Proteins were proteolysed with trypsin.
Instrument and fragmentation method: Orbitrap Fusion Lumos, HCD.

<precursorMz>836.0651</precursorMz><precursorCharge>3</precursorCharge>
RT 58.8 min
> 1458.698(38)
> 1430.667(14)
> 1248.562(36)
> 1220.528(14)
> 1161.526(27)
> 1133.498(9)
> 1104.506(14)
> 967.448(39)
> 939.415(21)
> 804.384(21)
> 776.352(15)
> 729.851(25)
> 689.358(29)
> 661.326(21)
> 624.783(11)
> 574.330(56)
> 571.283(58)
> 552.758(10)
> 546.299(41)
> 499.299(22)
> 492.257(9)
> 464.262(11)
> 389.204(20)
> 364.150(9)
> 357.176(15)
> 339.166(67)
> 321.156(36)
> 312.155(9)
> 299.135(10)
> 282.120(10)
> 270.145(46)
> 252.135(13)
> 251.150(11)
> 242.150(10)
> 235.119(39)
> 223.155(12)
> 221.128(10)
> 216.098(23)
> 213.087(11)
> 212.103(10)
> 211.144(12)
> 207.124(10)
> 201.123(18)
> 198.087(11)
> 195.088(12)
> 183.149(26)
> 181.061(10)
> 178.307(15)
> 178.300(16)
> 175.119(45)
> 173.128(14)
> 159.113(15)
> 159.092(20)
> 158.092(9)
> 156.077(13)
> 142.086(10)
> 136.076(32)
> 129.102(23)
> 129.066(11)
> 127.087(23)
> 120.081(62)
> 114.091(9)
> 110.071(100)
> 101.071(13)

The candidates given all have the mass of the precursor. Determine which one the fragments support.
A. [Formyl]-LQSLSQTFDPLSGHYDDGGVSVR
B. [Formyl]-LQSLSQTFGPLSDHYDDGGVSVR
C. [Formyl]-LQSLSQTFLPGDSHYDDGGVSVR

Final answer: A, [Formyl]-LQSLSQTFDPLSGHYDDGGVSVR.

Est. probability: 0.90
Assigned peaks: imm. H 110.071, b3-H2O 339.166, imm. F 120.081, y6 574.330, b2 270.145, y1 175.119, y9 967.448, y14 1458.698, y12 1248.562, imm. Y 136.076, y7 689.358, y11 1161.526, internal-PL-CO 183.149, y14++ 729.851, internal-QS 216.098, y5-H2O 499.299, y8 804.384, internal-SL 201.123, b3 357.176, y10 1104.506, internal-SL-CO 173.128, b2-H2O 252.135, imm. Q 101.071, internal-PL 211.144, internal-GH 195.088, internal-DP 213.087, internal-QS-H2O 198.087, y12++ 624.783, y10++ 552.758, a2 242.150, b1 142.086, internal-SGH 282.120, y1-NH3 158.092, a1 114.091, internal-TFD 364.150, internal-PLSGH 492.257